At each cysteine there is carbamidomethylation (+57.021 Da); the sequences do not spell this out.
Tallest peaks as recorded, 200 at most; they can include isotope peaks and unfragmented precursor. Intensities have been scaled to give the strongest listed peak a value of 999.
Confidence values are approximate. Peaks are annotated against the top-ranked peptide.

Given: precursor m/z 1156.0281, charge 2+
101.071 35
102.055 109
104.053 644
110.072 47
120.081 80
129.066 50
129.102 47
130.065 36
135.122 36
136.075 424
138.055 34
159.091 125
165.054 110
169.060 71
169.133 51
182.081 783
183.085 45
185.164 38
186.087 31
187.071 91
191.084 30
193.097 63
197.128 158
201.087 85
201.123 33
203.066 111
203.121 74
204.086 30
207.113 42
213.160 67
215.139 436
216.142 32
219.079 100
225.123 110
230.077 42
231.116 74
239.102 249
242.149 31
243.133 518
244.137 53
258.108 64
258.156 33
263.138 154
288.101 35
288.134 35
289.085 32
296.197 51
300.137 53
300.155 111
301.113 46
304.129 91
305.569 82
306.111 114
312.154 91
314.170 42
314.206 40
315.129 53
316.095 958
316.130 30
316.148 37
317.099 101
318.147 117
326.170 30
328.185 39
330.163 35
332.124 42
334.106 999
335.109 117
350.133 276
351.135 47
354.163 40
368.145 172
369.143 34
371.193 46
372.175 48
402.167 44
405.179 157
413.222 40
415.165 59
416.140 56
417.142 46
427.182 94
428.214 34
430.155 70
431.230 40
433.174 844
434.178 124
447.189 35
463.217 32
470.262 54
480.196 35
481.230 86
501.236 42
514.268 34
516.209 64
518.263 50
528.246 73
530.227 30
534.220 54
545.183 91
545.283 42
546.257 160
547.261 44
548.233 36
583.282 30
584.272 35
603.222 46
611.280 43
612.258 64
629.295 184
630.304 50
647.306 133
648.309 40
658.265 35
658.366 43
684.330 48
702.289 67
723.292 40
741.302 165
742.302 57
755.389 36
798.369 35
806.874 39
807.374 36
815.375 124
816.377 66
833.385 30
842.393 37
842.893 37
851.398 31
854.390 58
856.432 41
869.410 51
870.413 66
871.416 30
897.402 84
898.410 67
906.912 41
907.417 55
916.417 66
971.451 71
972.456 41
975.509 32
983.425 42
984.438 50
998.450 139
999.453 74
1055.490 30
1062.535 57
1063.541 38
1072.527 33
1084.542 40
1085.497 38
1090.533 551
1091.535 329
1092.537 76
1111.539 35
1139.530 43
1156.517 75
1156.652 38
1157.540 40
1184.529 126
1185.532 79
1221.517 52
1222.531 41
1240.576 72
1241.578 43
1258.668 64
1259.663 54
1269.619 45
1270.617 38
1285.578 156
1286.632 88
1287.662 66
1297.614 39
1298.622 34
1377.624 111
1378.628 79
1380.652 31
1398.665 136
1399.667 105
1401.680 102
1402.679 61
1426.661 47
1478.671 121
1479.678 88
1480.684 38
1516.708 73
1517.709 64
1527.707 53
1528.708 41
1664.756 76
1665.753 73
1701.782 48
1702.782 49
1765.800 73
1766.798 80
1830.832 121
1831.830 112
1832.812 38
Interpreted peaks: 334.106 (b3) | 316.095 (b3-H2O) | 433.174 (b4) | 182.081 (y1) | 104.053 (imm. M) | 1090.533 (b9) | 243.133 (internal EI) | 215.139 (internal LT) | 136.075 (imm. Y) | 1091.535 (b9 isotope) | 350.133 (y3-H2O) | 239.102 (y2) | 629.295 (b6-H2O) | 368.145 (y3) | 546.257 (b5) | 197.128 (internal PV) | 405.179 (a4) | 647.306 (b6) | 159.091 (imm. W) | 815.375 (b7-H2O) | 434.178 (b4 isotope) | 1478.671 (y14) | 1830.832 (b17) | 335.109 (b3 isotope) | 318.147 (internal SMV) | 306.111 (a3) | 1831.830 (b17 isotope) | 1377.624 (y13) | 300.155 (internal IEG) | 203.066 (b2) | 225.123 (internal EI-H2O) | 102.055 (imm. E) | 1401.680 (b12) | 317.099 (b3-H2O isotope) | 219.079 (internal SM) | 427.182 (internal PVDD) | 187.071 (internal EG) | 312.154 (internal PVD) | 1479.678 (y14 isotope) | 481.230 (y4) | 201.087 (internal AE) | 1766.798 (y16 isotope) | 1378.628 (y13 isotope) | 1092.537 (b9 2nd isotope) | 1664.756 (y15) | 231.116 (internal MV) | 203.121 (internal MV-CO) | 1665.753 (y15 isotope) | 1516.708 (b13) | 1765.800 (y16) | 528.246 (b5-H2O) | 169.060 (internal EG-H2O) | 213.160 (internal VL) | 816.377 (b7-H2O isotope) | 916.417 (b8-H2O) | 258.108 (internal GAE) | 1517.709 (b13 isotope) | 1402.679 (b12 isotope) | 415.165 (b4-H2O) | 1062.535 (a9) | 907.417 (b17-H2O^2 isotope) | 300.137 (internal SMV-H2O) | 315.129 (internal GGAE) | 244.137 (internal EI isotope) | 1221.517 (y12) | 169.133 (internal PV-CO) | 296.197 (internal VLT-H2O) | 518.263 (a5) | 129.066 (internal GA) | 630.304 (b6-H2O isotope) | 1702.782 (b16 isotope) | 372.175 (internal EIE) | 1701.782 (b16) | 351.135 (y3-H2O isotope) | 301.113 (internal DGGA) | 371.193 (internal GAEI) | 183.085 (y1 isotope) | 1269.619 (b11-NH3) | 547.261 (b5 isotope) | 230.077 (internal DGG) | 314.170 (internal AEI) | 545.283 (internal TWTR) | 906.912 (b17-H2O^2) | 314.206 (internal VLT) | 648.309 (b6 isotope) | 354.163 (internal EIE-H2O) | 431.230 (internal SMVL) | 806.874 (b15-H2O^2) | 185.164 (internal VL-CO) | 1480.684 (y14 2nd isotope) | 1270.617 (b11-NH3 isotope) | 1063.541 (a9 isotope) | 842.893 (b16-H2O^2 isotope) | 842.393 (b16-H2O^2) | 807.374 (b15-H2O^2 isotope) | 288.134 (internal TW) | 101.071 (internal GA-CO) | 258.156 (internal TR) | 1072.527 (b9-H2O) | 216.142 (internal LT isotope) | 463.217 (y4-H2O) | 851.398 (b16^2) | 186.087 (internal GGA) | 191.084 (internal SM-CO) | 833.385 (b7)
Suggested sequence: DSMVLTWTRPVDDGGAEIEGY
Reliability: 0.99
Other contenders: none in contention
Modified residues: none
Molecular formula: C100H151N25O36S
Precursor mass error: -2.5 ppm
Matched intensity: 72%
Bond coverage: 15 of 20
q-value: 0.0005
Species: Mus musculus
Neutral mass: 2310.042 Da
Specificity: one end was not made by the enzyme
Residues whose order the peaks leave open: D1-S2, P10-D12, G14-A16

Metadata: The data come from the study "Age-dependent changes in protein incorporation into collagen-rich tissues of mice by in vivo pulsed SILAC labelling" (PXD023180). This sample is of Mus musculus origin. Proteolysis: trypsin. Note that fragmentation was by HCD.